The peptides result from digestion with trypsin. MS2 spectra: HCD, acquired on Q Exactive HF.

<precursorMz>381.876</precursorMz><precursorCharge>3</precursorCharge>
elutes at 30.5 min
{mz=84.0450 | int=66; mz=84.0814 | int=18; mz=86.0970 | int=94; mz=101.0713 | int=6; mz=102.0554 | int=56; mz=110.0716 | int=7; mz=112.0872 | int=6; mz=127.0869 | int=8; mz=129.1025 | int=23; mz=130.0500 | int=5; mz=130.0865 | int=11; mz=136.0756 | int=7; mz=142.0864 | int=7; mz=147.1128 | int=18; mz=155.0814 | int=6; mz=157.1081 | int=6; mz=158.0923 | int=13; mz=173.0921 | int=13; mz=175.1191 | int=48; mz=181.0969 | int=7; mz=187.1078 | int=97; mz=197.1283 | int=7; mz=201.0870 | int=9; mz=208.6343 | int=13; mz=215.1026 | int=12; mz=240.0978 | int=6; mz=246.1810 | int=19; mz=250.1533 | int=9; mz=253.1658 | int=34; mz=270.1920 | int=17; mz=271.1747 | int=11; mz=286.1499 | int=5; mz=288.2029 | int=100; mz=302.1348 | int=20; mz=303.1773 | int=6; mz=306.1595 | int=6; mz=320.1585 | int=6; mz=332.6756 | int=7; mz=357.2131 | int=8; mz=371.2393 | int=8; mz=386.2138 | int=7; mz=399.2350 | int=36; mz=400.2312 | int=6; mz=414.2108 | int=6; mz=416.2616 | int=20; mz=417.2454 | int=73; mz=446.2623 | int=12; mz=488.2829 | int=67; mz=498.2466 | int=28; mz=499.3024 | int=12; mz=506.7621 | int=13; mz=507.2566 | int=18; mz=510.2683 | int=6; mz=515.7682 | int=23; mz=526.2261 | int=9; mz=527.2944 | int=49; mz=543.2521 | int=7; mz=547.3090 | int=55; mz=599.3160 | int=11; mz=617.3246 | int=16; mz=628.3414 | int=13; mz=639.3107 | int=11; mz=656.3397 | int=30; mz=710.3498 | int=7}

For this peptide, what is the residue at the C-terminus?
Arginine, written R.

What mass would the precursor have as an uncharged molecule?
Neutral mass: 1142.606 Da; formula: (m/z − 1.00728) × 3.

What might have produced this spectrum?
IREQEAELR, firm

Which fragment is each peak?
288.2029 [y2+]; 86.0970 [imm(L/I)]; 417.2454 [y3+]; 488.2829 [y4+]; 84.0450 [imm(E-H2O)]; 102.0554 [imm(E)]; 527.2944 [b4+]; 175.1191 [y1+]; 399.2350 [b3+]; 253.1658 [b2-NH3+]; 656.3397 [b5+]; 515.7682 [y8++]; 507.2566 [y8-NH3++]; 270.1920 [b2+]; 617.3246 [y5+]; 628.3414 [a5+]; 173.0921 [internal EA-CO]; 158.0923 [y1-NH3+]; 506.7621 [y8-H2O++]; 499.3024 [a4+]; 599.3160 [y5-H2O+]; 271.1747 [y2-NH3+]; 639.3107 [b5-NH3+]; 201.0870 [internal EA]; 127.0869 [b2-NH3++]; 371.2393 [a3+]; 710.3498 [b6-NH3+]; 543.2521 [internal REQE]; 414.2108 [internal REQ]; 101.0713 [imm(Q)]; 112.0872 [imm(R-NH3)]; 510.2683 [b4-NH3+]; 157.1081 [y1-H2O+]; 320.1585 [b5-NH3++]; 286.1499 [internal RE]